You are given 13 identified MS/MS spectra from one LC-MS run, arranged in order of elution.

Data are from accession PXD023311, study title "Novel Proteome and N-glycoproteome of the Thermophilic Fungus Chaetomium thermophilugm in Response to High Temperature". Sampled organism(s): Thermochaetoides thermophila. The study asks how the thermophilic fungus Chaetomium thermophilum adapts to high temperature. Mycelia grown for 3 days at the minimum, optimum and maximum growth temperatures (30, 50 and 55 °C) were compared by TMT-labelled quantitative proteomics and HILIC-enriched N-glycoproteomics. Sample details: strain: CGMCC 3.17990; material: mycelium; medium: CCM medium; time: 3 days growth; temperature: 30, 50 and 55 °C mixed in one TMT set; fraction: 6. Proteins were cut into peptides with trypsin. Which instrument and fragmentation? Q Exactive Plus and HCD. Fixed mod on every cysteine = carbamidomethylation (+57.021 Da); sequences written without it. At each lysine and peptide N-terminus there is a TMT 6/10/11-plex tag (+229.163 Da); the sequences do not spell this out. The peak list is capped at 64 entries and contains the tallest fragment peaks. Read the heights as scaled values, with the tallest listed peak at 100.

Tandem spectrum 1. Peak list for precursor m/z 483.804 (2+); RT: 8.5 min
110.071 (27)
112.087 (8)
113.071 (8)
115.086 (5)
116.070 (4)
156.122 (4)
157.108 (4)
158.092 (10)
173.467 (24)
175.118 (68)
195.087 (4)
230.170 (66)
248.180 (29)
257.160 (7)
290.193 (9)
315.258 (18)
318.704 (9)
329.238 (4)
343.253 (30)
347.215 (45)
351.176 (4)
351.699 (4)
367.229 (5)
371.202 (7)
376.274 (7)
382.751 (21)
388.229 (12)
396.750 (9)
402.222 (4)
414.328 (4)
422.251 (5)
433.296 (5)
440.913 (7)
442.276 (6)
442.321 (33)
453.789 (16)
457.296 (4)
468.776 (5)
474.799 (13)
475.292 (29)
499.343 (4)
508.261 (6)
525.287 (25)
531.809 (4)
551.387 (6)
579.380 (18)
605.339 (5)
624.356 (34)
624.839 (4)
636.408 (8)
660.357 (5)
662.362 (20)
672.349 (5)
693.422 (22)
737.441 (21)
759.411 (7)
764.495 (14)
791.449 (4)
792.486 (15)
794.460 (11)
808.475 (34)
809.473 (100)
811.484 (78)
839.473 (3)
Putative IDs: {"LVHGGVR": "99%"}
Formula: C40[13C]4H76N13[15N]O10
Calculated monoisotopic mass: 965.5973 Da
Intensity explained: 53%
Bonds covered: 6 of 6
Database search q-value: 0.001
Fragment matches:
175.118 → y1
388.229 → y4
525.287 → y5
624.356 → y6
343.253 → b1
442.321 → b2
579.380 → b3
318.704 → b4^2
693.422 → b5
347.215 → b5^2
792.486 → b6
396.750 → b6^2
157.108 → y1-18
158.092 → y1-17
257.160 → y2-17
371.202 → y4-17
508.261 → y5-17
315.258 → a1
414.328 → a2
551.387 → a3
764.495 → a6
474.799 → prec-18^2
475.292 → prec-17^2
195.087 → internal HG
351.176 → internal VHGG
110.071 → imm H
112.087 → imm R-17
230.170 → intact tag

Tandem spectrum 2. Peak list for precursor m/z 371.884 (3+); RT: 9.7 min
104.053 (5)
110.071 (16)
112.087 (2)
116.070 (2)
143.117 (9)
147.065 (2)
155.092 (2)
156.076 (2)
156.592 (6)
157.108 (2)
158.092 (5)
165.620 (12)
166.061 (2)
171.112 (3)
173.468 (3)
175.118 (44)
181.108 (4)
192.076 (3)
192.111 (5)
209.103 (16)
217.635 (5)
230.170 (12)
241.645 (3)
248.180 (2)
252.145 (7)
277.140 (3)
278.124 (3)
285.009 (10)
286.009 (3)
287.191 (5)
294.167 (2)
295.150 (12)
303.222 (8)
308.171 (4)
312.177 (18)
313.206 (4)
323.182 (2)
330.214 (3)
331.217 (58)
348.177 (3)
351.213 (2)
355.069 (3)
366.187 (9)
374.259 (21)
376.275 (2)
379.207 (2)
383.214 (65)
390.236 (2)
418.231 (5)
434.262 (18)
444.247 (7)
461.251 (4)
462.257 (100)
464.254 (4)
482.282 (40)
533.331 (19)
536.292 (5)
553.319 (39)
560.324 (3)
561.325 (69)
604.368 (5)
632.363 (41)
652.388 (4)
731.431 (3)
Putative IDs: {"TMVAVAHR": "99%"}
Formula: C45[13C]4H85N14[15N]O12S
Calculated monoisotopic mass: 1112.6327 Da
Intensity explained: 84%
Bonds covered: 7 of 7
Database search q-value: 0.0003
Fragment matches:
175.118 → y1
312.177 → y2
156.592 → y2^2
383.214 → y3
192.111 → y3^2
482.282 → y4
241.645 → y4^2
553.319 → y5
652.388 → y6
331.217 → b1
462.257 → b2
561.325 → b3
632.363 → b4
731.431 → b5
157.108 → y1-18
158.092 → y1-17
294.167 → y2-18
295.150 → y2-17
366.187 → y3-17
536.292 → y5-17
444.247 → b2-18
303.222 → a1
434.262 → a2
533.331 → a3
604.368 → a4
143.117 → internal VA-28
171.112 → internal VA
181.108 → internal AH-28
209.103 → internal AH
308.171 → internal VAH
379.207 → internal AVAH
104.053 → imm M
110.071 → imm H
112.087 → imm R-17
230.170 → intact tag

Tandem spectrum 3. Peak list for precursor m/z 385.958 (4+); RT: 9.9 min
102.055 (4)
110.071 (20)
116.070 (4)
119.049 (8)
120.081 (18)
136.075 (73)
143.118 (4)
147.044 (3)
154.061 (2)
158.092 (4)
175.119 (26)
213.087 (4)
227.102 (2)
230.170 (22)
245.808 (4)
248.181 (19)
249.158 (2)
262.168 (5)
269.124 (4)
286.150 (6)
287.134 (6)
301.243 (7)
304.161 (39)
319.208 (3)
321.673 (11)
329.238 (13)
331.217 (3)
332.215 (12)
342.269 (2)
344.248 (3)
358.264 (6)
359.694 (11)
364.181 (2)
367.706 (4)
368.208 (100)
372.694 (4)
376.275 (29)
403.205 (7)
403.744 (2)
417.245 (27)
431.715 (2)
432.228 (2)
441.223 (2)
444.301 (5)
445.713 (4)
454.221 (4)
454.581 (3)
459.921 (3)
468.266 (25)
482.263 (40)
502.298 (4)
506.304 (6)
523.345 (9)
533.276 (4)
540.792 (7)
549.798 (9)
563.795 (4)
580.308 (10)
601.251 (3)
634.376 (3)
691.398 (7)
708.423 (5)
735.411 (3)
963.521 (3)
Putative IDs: {"YDSTHGQFK": "98%"}
Formula: C64[13C]8H107N15[15N]2O20
Calculated monoisotopic mass: 1539.8087 Da
Intensity explained: 28%
Bonds covered: 4 of 8
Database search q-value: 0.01
Fragment matches:
376.275 → y1
523.345 → y2
708.423 → y4
445.713 → b6^2
358.264 → y1-18
634.376 → y3-17
691.398 → y4-17
110.071 → imm H
120.081 → imm F
136.075 → imm Y
230.170 → intact tag

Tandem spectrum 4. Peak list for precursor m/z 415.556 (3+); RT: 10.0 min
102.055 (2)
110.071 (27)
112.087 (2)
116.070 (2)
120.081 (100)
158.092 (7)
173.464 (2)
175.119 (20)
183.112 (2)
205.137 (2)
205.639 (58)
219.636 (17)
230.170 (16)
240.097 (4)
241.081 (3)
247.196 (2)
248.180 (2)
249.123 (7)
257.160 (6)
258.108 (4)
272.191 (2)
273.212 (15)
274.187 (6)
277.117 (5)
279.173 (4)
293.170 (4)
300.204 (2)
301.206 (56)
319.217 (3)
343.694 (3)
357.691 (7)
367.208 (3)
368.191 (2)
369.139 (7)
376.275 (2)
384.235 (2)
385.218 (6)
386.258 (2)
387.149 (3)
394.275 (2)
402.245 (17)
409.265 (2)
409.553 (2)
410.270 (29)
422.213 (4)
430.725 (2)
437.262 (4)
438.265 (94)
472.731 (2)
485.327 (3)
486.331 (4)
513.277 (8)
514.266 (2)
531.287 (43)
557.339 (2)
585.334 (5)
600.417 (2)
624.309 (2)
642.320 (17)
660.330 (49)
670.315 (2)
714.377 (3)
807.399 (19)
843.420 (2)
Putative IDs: {"AHFEEQVR": "99%"}
Formula: C52[13C]4H86N15[15N]O16
Calculated monoisotopic mass: 1243.6512 Da
Intensity explained: 84%
Bonds covered: 7 of 7
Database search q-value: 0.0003
Fragment matches:
175.119 → y1
274.187 → y2
402.245 → y3
531.287 → y4
660.330 → y5
807.399 → y6
472.731 → y7^2
301.206 → b1
438.265 → b2
219.636 → b2^2
585.334 → b3
293.170 → b3^2
714.377 → b4
357.691 → b4^2
843.420 → b5
422.213 → b5^2
158.092 → y1-17
257.160 → y2-17
384.235 → y3-18
385.218 → y3-17
513.277 → y4-18
514.266 → y4-17
642.320 → y5-18
273.212 → a1
410.270 → a2
557.339 → a3
409.553 → prec-18^3
240.097 → internal EQ-18
249.123 → internal FE-28
258.108 → internal EQ
277.117 → internal FE
369.139 → internal EEQ-18
387.149 → internal EEQ
102.055 → imm E
110.071 → imm H
112.087 → imm R-17
120.081 → imm F
230.170 → intact tag

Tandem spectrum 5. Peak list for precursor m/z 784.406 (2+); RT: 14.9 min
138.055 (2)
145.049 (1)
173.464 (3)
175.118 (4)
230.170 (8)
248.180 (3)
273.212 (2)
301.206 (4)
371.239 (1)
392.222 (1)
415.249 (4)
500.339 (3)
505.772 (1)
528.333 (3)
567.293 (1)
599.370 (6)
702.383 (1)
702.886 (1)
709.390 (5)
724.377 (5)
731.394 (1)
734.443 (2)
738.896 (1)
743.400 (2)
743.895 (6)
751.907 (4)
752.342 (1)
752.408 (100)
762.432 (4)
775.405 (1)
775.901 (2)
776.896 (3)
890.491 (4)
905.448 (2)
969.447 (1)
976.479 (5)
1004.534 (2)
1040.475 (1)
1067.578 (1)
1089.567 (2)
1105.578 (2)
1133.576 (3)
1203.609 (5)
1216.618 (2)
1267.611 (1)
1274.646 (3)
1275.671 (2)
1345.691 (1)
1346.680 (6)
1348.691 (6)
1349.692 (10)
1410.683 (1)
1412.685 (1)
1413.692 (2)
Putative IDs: {"ANIAYQNEM[+15.9949]IR": "99%"}
Formula: C64[13C]4H111N18[15N]O21S
Calculated monoisotopic mass: 1566.8027 Da
Intensity explained: 69%
Bonds covered: 9 of 10
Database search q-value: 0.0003
Fragment matches:
175.118 → y1
969.447 → y7
1040.475 → y8
1267.611 → y10
301.206 → b1
415.249 → b2
528.333 → b3
599.370 → b4
762.432 → b5
890.491 → b6
1004.534 → b7
1133.576 → b8
371.239 → y3-64
905.448 → y7-64
976.479 → y8-64
1089.567 → y9-64
1203.609 → y10-64
1216.618 → b9-64
273.212 → a1
500.339 → a3
734.443 → a5
1105.578 → a8
752.408 → prec-64^2
775.405 → prec-18^2
775.901 → prec-17^2
230.170 → intact tag

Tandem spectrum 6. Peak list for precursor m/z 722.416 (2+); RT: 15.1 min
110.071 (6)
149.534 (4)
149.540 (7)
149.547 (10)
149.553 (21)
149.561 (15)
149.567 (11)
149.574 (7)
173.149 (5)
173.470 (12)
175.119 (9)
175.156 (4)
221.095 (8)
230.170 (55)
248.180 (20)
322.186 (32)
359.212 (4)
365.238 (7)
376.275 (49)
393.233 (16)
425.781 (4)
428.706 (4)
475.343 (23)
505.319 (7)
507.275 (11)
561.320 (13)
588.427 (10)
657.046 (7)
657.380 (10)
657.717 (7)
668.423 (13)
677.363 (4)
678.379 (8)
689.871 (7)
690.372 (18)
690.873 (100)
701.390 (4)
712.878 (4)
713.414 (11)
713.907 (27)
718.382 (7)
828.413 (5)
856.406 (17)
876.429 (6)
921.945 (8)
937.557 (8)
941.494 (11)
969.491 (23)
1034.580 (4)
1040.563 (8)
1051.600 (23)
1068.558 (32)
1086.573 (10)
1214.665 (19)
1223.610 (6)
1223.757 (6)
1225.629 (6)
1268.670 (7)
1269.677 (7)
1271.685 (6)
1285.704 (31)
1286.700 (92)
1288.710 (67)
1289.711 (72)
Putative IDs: {"YNLDAYVK": "90%"}
Formula: C62[13C]8H108N12[15N]2O18
Calculated monoisotopic mass: 1442.8175 Da
Intensity explained: 29%
Bonds covered: 4 of 7
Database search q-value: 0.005
Fragment matches:
376.275 → y1
475.343 → y2
937.557 → y6
1051.600 → y7
393.233 → b1
507.275 → b2
969.491 → b6
1068.558 → b7
1034.580 → y7-17
365.238 → a1
941.494 → a6
1040.563 → a7
713.414 → prec-18^2
713.907 → prec-17^2
230.170 → intact tag

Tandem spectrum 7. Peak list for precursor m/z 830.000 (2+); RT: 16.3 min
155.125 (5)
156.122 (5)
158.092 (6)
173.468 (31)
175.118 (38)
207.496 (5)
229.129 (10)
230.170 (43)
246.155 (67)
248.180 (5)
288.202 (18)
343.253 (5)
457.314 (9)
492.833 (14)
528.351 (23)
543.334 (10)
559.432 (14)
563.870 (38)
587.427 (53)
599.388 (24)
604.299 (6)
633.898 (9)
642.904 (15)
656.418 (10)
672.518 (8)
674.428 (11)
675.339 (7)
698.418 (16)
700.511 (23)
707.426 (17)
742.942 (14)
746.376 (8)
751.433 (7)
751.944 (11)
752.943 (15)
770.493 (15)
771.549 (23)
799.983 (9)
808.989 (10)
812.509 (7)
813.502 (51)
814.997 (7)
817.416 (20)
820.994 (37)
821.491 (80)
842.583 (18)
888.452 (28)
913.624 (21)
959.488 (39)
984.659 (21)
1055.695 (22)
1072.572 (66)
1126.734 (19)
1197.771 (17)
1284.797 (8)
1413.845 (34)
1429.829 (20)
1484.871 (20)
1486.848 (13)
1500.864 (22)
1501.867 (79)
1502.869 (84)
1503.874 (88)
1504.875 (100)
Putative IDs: {"KLAAAAAAASEAR": "99%"}
Formula: C66[13C]8H129N19[15N]2O21
Calculated monoisotopic mass: 1657.9881 Da
Intensity explained: 59%
Bonds covered: 12 of 12
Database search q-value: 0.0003
Fragment matches:
175.118 → y1
246.155 → y2
604.299 → y6
675.339 → y7
746.376 → y8
817.416 → y9
888.452 → y10
959.488 → y11
1072.572 → y12
587.427 → b1
700.511 → b2
771.549 → b3
842.583 → b4
913.624 → b5
984.659 → b6
492.833 → b6^2
1055.695 → b7
528.351 → b7^2
1126.734 → b8
563.870 → b8^2
1197.771 → b9
599.388 → b9^2
1284.797 → b10
642.904 → b10^2
1413.845 → b11
707.426 → b11^2
1484.871 → b12
742.942 → b12^2
158.092 → y1-17
229.129 → y2-17
633.898 → b10-18^2
698.418 → b11-18^2
559.432 → a1
672.518 → a2
820.994 → prec-18^2
821.491 → prec-17^2
230.170 → intact tag

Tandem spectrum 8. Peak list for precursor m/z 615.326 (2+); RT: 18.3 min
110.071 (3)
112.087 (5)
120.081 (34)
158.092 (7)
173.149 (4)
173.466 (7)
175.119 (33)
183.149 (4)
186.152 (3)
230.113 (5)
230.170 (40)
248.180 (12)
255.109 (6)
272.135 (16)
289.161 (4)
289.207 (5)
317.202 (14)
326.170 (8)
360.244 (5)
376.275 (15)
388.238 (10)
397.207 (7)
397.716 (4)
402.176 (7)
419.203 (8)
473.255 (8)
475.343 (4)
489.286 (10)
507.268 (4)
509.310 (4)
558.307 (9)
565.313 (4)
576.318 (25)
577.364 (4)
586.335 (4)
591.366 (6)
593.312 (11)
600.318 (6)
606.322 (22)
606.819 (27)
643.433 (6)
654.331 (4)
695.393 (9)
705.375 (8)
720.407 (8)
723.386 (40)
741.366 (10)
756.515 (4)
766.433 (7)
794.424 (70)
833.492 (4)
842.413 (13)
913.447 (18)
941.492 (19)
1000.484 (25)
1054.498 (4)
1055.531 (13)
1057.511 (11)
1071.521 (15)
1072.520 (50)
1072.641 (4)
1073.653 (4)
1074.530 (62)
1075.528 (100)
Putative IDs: {"SATSFAFNR": "99%"}
Formula: C52[13C]4H85N14[15N]O16
Calculated monoisotopic mass: 1228.6403 Da
Intensity explained: 53%
Bonds covered: 8 of 8
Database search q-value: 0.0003
Fragment matches:
175.119 → y1
289.161 → y2
507.268 → y4
654.331 → y5
741.366 → y6
842.413 → y7
913.447 → y8
317.202 → b1
388.238 → b2
489.286 → b3
576.318 → b4
723.386 → b5
794.424 → b6
941.492 → b7
1055.531 → b8
158.092 → y1-17
272.135 → y2-17
419.203 → y3-17
558.307 → b4-18
705.375 → b5-18
289.207 → a1
360.244 → a2
695.393 → a5
766.433 → a6
606.322 → prec-18^2
606.819 → prec-17^2
112.087 → imm R-17
120.081 → imm F
230.170 → intact tag

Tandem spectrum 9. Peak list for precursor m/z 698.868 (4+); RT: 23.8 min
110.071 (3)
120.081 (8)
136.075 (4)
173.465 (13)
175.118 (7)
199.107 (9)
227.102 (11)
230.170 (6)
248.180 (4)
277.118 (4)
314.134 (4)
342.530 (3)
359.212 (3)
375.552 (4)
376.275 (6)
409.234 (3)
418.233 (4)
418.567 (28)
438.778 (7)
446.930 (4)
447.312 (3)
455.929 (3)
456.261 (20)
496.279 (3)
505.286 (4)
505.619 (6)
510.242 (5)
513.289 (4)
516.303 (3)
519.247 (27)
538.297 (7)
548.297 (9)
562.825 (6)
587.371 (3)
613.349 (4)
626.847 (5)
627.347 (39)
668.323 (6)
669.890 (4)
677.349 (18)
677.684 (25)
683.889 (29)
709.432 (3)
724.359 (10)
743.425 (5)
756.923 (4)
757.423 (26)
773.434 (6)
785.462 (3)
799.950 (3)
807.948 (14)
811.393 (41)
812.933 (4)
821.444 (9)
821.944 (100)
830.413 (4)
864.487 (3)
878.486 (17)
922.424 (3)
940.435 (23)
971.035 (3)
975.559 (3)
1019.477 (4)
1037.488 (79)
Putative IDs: {"EHGDKVEIFEIPESGEYTVR": "99%"}
Formula: C119[13C]8H196N28[15N]2O40
Calculated monoisotopic mass: 2791.4434 Da
Intensity explained: 77%
Bonds covered: 14 of 19
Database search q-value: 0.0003
Fragment matches:
175.118 → y1
538.297 → y4
724.359 → y6
811.393 → y7
940.435 → y8
1037.488 → y9
519.247 → y9^2
359.212 → b1
668.323 → b4
513.289 → b5^2
342.530 → b5^3
562.825 → b6^2
375.552 → b6^3
627.347 → b7^2
418.567 → b7^3
683.889 → b8^2
456.261 → b8^3
757.423 → b9^2
505.286 → b9^3
821.944 → b10^2
548.297 → b10^3
878.486 → b11^2
922.424 → y8-18
1019.477 → y9-18
510.242 → y9-18^2
812.933 → b10-18^2
199.107 → internal PE-28
227.102 → internal PE
277.118 → internal FE
314.134 → internal PES
110.071 → imm H
120.081 → imm F
136.075 → imm Y
230.170 → intact tag
505.619 → b9^3 isotope

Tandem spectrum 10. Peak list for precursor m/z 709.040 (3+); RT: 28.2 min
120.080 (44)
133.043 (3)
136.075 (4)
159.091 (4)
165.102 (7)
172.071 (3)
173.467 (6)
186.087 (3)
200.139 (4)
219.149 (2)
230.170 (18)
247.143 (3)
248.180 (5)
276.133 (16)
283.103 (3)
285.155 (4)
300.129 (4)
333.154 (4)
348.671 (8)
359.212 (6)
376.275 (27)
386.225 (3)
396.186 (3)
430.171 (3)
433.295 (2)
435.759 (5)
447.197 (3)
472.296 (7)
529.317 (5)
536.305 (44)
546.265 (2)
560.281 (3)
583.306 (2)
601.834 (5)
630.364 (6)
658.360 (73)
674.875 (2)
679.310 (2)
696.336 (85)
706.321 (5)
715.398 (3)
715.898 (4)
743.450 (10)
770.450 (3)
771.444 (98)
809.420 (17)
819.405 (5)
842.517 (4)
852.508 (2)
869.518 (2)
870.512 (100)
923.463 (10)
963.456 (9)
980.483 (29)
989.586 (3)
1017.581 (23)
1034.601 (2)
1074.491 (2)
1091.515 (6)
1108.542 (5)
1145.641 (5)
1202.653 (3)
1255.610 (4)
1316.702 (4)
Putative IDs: {"EIGEIVFQGNICCK": "99%"}
Formula: C87[13C]8H155N21[15N]2O27S2
Calculated monoisotopic mass: 2124.1113 Da
Intensity explained: 89%
Bonds covered: 13 of 13
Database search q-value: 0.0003
Fragment matches:
376.275 → y1
536.305 → y2
696.336 → y3
348.671 → y3^2
809.420 → y4
923.463 → y5
980.483 → y6
1108.542 → y7
1255.610 → y8
359.212 → b1
472.296 → b2
529.317 → b3
658.360 → b4
771.444 → b5
870.512 → b6
1017.581 → b7
1145.641 → b8
1202.653 → b9
1316.702 → b10
679.310 → y3-17
963.456 → y6-17
1091.515 → y7-17
546.265 → y7-17^2
852.508 → b6-18
630.364 → a4
743.450 → a5
842.517 → a6
989.586 → a7
172.071 → internal GN
186.087 → internal QG
219.149 → internal VF-28
247.143 → internal VF
276.133 → internal FQ
285.155 → internal GNI
300.129 → internal QGN
333.154 → internal FQG
447.197 → internal FQGN
120.080 → imm F
133.043 → imm C(cam)
230.170 → intact tag

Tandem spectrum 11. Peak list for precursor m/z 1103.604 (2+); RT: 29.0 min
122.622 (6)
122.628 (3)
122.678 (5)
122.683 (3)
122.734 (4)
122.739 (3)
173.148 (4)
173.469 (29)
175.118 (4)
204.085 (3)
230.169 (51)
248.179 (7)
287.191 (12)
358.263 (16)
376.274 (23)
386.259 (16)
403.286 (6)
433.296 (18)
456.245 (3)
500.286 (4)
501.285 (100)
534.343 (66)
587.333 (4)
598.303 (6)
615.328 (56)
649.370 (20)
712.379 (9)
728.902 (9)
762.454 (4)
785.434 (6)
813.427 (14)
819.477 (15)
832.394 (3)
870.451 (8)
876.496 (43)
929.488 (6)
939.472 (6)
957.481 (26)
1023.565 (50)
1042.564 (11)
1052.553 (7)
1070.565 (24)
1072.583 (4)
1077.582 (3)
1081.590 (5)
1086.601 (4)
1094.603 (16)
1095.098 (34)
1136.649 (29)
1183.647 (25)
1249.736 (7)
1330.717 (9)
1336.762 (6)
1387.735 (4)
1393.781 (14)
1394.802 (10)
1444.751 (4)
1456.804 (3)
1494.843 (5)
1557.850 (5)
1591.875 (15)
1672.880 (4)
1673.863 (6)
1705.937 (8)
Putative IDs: {"GVDNPTGSIIFGGIDTGK": "99%"}
Formula: C92[13C]8H162N22[15N]2O31
Calculated monoisotopic mass: 2205.2047 Da
Intensity explained: 86%
Bonds covered: 17 of 17
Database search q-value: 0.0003
Fragment matches:
376.274 → y1
433.296 → y2
534.343 → y3
649.370 → y4
762.454 → y5
819.477 → y6
876.496 → y7
1023.565 → y8
1136.649 → y9
1249.736 → y10
1336.762 → y11
1393.781 → y12
1494.843 → y13
1591.875 → y14
1705.937 → y15
287.191 → b1
386.259 → b2
501.285 → b3
615.328 → b4
712.379 → b5
813.427 → b6
870.451 → b7
957.481 → b8
1070.565 → b9
1183.647 → b10
1330.717 → b11
1387.735 → b12
1444.751 → b13
1557.850 → b14
1672.880 → b15
598.303 → b4-17
939.472 → b8-18
1052.553 → b9-18
358.263 → a2
587.333 → a4
785.434 → a6
929.488 → a8
1042.564 → a9
1094.603 → prec-18^2
1095.098 → prec-17^2
456.245 → internal PTGSI
230.169 → intact tag

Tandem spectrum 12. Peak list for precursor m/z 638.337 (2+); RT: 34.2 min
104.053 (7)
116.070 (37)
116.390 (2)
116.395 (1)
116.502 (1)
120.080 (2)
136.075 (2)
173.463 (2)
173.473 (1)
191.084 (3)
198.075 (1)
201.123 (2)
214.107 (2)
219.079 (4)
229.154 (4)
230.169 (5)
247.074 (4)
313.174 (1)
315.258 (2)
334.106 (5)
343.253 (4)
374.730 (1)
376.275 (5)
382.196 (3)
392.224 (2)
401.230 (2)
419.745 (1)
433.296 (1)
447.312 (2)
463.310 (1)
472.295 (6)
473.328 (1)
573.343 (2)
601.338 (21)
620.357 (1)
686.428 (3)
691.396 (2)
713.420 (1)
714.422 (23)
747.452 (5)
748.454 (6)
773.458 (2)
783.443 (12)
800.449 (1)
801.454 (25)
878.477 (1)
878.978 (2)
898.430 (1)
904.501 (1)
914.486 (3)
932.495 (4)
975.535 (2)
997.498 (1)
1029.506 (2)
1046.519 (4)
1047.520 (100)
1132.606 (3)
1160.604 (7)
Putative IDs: {"LEELSMDLP": "99%"}
Formula: C53[13C]4H95N10[15N]O19S
Calculated monoisotopic mass: 1274.6631 Da
Intensity explained: 82%
Bonds covered: 8 of 8
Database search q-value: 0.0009
Fragment matches:
116.070 → y1
229.154 → y2
343.253 → b1
472.295 → b2
601.338 → b3
714.422 → b4
801.454 → b5
932.495 → b6
1047.520 → b7
1160.604 → b8
783.443 → b5-18
914.486 → b6-18
1029.506 → b7-18
315.258 → a1
573.343 → a3
686.428 → a4
773.458 → a5
904.501 → a6
1132.606 → a8
191.084 → internal SM-28
201.123 → internal LS
219.079 → internal SM
247.074 → internal MD
334.106 → internal SMD
104.053 → imm M
230.169 → intact tag

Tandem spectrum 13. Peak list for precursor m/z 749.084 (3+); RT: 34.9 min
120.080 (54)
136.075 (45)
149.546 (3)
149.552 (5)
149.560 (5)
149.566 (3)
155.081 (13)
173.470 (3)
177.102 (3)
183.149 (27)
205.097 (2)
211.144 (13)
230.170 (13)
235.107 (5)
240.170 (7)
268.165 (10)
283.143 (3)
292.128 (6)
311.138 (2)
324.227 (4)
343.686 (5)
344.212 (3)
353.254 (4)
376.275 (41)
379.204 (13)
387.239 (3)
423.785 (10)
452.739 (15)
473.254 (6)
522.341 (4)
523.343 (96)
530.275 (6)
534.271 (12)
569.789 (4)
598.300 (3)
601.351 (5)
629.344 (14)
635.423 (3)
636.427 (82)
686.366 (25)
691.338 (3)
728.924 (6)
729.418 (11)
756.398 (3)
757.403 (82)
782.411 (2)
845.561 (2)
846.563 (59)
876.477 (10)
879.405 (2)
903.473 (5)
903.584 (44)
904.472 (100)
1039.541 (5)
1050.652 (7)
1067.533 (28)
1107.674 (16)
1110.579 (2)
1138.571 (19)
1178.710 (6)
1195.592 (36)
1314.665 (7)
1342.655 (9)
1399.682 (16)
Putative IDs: {"NEGVGAFYAGFGPILFK": "99%"}
Formula: C103[13C]8H163N21[15N]2O26
Calculated monoisotopic mass: 2244.2349 Da
Intensity explained: 88%
Bonds covered: 15 of 16
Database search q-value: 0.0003
Fragment matches:
376.275 → y1
523.343 → y2
636.427 → y3
846.563 → y5
423.785 → y5^2
903.584 → y6
1050.652 → y7
1107.674 → y8
1178.710 → y9
344.212 → b1
473.254 → b2
530.275 → b3
629.344 → b4
686.366 → b5
757.403 → b6
904.472 → b7
1067.533 → b8
1138.571 → b9
1195.592 → b10
1342.655 → b11
1399.682 → b12
601.351 → a4
876.477 → a7
1039.541 → a8
1110.579 → a9
1314.665 → a11
155.081 → internal GP
177.102 → internal GF-28
183.149 → internal PI-28
205.097 → internal GF
211.144 → internal PI
235.107 → internal YA
268.165 → internal GPI
283.143 → internal FY-28
292.128 → internal YAG
311.138 → internal FY
324.227 → internal PIL
120.080 → imm F
136.075 → imm Y
230.170 → intact tag